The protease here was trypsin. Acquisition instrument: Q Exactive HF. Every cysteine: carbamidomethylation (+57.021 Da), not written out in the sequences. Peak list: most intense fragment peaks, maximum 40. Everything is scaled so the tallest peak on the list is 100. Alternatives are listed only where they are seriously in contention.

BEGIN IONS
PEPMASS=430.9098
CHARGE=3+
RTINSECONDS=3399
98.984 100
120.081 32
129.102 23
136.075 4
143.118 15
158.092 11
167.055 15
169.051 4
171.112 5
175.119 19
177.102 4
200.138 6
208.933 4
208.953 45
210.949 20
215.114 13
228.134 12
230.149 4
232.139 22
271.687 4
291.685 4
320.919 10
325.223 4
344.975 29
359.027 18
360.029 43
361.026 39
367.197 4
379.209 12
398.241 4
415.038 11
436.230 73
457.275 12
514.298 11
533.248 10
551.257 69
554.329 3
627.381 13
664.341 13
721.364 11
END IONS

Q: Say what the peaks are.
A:
175.119  y1
232.139  y2
379.209  y3
436.230  y4
551.257  y5
664.341  y6
721.364  y7
230.149  b2
457.275  b4
627.381  b6
158.092  y1-NH3
215.114  y2-NH3
325.223  b3-H2O
143.118  internal IG-CO
171.112  internal IG
200.138  internal IN-CO
228.134  internal IN
398.241  internal INIG
120.081  imm. F

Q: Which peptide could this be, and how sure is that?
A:
1) TKINIGIN[Deamidated]GFGR (prob. 99%)

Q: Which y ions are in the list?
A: y1, y2, y3, y4, y5, y6 and y7.

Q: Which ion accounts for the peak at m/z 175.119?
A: What appears at m/z 175.119 is y1, namely the last residue (R), charge 1+.